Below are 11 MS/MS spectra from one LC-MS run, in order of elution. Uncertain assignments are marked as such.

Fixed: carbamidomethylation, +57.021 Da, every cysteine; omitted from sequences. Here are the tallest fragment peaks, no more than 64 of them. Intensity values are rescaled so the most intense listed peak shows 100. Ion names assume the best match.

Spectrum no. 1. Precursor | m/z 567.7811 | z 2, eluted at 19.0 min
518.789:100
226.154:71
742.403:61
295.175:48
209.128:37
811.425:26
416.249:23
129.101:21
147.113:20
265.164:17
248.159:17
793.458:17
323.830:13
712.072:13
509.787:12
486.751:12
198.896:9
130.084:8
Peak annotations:
- 518.789: parent-98^2
- 226.154: b2
- 742.403: y8
- 295.175: b3-98
- 209.128: b2-17
- 811.425: y9-98
- 416.249: y4
- 129.101: y1-18
- 147.113: y1
- 248.159: y2
- 130.084: y1-17
Candidate: KPS(+79.97)PAASPATK (confidence 98%)

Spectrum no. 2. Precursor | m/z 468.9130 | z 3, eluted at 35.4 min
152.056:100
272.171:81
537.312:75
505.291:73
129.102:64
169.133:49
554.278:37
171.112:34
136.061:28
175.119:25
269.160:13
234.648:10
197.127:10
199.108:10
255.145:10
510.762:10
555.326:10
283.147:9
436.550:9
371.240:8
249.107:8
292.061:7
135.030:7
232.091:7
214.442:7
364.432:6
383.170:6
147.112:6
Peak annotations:
- 272.171: y2
- 537.312: y5-98
- 505.291: y10-98^2
- 169.133: internal PV-28
- 554.278: y10^2
- 171.112: a2
- 175.119: y1
- 269.160: y5-98^2
- 234.648: y4^2
- 197.127: internal PV
- 199.108: b2
- 255.145: y2-17
- 510.762: y9^2
- 371.240: y3
- 232.091: internal SGS
Candidate: TPVSGSLKS(+79.97)PVPR (confidence 95%)

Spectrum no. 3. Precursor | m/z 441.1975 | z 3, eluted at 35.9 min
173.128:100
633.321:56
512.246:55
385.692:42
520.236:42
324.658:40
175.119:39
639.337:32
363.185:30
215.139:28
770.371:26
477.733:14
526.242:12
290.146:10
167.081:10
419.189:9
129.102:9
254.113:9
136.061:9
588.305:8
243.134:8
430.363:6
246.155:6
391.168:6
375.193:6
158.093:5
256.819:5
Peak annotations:
- 173.128: a2
- 633.321: y5
- 512.246: y9-98^2
- 385.692: y6^2
- 520.236: y4
- 175.119: y1
- 215.139: internal LT
- 770.371: y6
- 477.733: y8^2
- 290.146: y2
- 419.189: y3
- 158.093: y1-17
Candidate: SLS(+79.97)PSHLTEDR (confidence 98%)

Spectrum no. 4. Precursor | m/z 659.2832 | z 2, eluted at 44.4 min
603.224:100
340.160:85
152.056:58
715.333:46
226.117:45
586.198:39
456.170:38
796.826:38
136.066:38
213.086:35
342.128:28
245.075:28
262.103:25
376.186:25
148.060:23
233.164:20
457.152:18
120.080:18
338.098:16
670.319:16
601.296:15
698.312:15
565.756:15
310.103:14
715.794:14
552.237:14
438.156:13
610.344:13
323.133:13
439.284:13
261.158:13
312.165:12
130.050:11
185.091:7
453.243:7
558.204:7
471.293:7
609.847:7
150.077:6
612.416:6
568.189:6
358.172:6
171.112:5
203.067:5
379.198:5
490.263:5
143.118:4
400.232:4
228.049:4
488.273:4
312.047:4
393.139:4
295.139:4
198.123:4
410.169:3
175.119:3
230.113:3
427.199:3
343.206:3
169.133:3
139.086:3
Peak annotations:
- 603.224: y5
- 340.160: internal PQN
- 715.333: b6
- 586.198: y5-17
- 456.170: internal NPDE
- 342.128: internal PDE
- 245.075: y2-17
- 262.103: y2
- 376.186: b3
- 148.060: y1
- 233.164: a2
- 120.080: immonium F
- 601.296: b5
- 698.312: b6-17
- 552.237: internal PQNPD
- 261.158: b2
- 130.050: y1-18
- 358.172: b3-18
Candidate: IFDPQNPDENE (confidence 99%)

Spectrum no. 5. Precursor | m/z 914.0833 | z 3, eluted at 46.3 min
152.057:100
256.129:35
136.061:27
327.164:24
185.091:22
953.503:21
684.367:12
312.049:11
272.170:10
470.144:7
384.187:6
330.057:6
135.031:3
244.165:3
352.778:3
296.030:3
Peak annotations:
- 256.129: b3
- 327.164: b4
- 185.091: b2
- 953.503: y10
- 684.367: y7
- 384.187: b5
- 244.165: y2
Candidate: (+42.01)-AAAAGPGAALS(+79.97)PRPCDSDPATPGAQSPK (confidence 55%) or (+42.01)-AAAAGPGAALSPRPCDS(+79.97)DPATPGAQSPK (confidence 30%)
Localization is not certain.

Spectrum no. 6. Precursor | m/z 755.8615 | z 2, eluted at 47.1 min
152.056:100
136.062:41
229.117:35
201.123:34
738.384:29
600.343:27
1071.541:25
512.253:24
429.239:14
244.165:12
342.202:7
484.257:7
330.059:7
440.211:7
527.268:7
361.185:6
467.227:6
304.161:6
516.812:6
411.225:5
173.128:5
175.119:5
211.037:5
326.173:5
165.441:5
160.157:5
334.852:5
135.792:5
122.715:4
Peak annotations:
- 229.117: b2
- 201.123: a2
- 600.343: y5
- 1071.541: y10-98
- 429.239: b4
- 342.202: b3
- 304.161: y2
- 411.225: b4-18
- 175.119: y1
Candidate: DLISLDSS(+79.97)PAKER (confidence 65%) or DLISLDS(+79.97)SPAKER (confidence 25%) or DLIS(+79.97)LDSSPAKER (confidence 5%)
Localization is not certain.

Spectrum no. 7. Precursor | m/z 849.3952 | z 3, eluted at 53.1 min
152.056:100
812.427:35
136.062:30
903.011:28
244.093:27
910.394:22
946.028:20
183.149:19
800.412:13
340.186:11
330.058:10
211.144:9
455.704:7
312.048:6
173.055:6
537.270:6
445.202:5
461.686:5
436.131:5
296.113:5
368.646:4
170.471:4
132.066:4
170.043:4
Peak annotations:
- 812.427: y7-98
- 244.093: b3
- 910.394: y7
- 340.186: internal PIE
- 455.704: y7^2
- 173.055: b2
Candidate: DGAVNGPSVVGDQTPIEPQTS(+79.97)IER (confidence 40%) or DGAVNGPSVVGDQTPIEPQT(+79.97)SIER (confidence 20%)
Localization is not certain.

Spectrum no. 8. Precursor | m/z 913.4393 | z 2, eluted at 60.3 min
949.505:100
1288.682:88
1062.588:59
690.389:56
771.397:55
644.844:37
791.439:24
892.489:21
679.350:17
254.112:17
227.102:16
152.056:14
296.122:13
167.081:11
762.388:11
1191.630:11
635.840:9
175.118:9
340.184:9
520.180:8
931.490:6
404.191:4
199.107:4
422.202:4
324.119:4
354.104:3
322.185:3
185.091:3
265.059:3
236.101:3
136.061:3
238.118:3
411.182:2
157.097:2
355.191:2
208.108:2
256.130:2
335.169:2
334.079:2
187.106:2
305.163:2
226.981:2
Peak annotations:
- 949.505: y9
- 1288.682: y12
- 1062.588: y10
- 690.389: y6
- 771.397: y15-98^2
- 644.844: y12^2
- 791.439: y7
- 892.489: y8
- 679.350: y13-18^2
- 227.102: internal PE
- 167.081: internal PS-18
- 1191.630: y11
- 635.840: y12-18^2
- 175.118: y1
- 340.184: internal PEL
- 520.180: b5-18
- 931.490: y9-18
- 199.107: internal TP
- 354.104: b3
- 322.185: y2
- 185.091: internal PS
- 265.059: internal S(+79.97)P
- 411.182: internal PSPE
- 157.097: internal PS-28
- 256.130: b3-98
- 187.106: b2
Candidate: VSS(+79.97)PSPELGTTPASIFR (confidence 85%) or VSSPS(+79.97)PELGTTPASIFR (confidence 15%)
Localization is not certain.

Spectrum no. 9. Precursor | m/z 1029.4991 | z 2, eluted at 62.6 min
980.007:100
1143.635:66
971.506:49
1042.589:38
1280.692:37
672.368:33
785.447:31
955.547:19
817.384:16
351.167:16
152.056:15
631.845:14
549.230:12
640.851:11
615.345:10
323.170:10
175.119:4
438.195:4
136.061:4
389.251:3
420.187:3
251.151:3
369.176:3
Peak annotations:
- 1143.635: y11
- 1042.589: y10
- 1280.692: y12
- 672.368: y6
- 785.447: y7
- 955.547: y9
- 817.384: b8-98
- 351.167: b4-18
- 631.845: y12-18^2
- 640.851: y12^2
- 615.345: y5
- 175.119: y1
- 438.195: b5-98
- 389.251: y3
- 251.151: internal LH
- 369.176: b4
Candidate: (-17.03)-QVSAS(+79.97)ELHTSGILGPETLR (confidence 95%) or (-17.03)-QVS(+79.97)ASELHTSGILGPETLR (confidence 5%)
Localization is not certain.

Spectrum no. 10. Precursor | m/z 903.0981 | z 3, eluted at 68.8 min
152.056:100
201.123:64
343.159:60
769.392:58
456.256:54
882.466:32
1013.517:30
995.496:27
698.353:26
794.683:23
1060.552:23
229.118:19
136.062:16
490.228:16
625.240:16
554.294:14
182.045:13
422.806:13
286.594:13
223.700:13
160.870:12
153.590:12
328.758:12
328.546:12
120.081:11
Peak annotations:
- 201.123: a2
- 343.159: b3
- 769.392: y7
- 456.256: y4
- 882.466: y8
- 1013.517: y9
- 995.496: y9-18
- 698.353: y6
- 1060.552: y19-98^2
- 229.118: b2
- 490.228: b4
- 120.081: immonium F
Candidate: DLNFLEDNPS(+79.97)LKDIMLANQPSPR (confidence 90%)

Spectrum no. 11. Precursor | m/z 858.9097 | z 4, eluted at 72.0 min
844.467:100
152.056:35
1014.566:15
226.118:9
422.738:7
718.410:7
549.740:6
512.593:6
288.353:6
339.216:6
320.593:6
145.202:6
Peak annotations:
- 844.467: y8
- 1014.566: y10
- 226.118: internal PQ
- 422.738: y8^2
Candidate: SCSPS(+79.97)PVSPQVQPQAADTISDSVAVPASLLGMR (confidence 15%) or SCS(+79.97)PSPVSPQVQPQAADTISDSVAVPASLLGMR (confidence 15%) or SCSPSPVS(+79.97)PQVQPQAADTISDSVAVPASLLGMR (confidence 15%) or S(+79.97)CSPSPVSPQVQPQAADTISDSVAVPASLLGMR (confidence 5%)
Localization is not certain.

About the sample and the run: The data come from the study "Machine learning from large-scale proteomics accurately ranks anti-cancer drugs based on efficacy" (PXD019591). Derived from Homo sapiens. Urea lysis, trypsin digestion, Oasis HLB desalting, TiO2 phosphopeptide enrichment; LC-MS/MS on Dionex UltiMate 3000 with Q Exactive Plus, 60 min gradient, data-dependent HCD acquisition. Recorded for this sample: material: cancer cell line. Protease for the digest: trypsin. Instrument: Q Exactive Plus.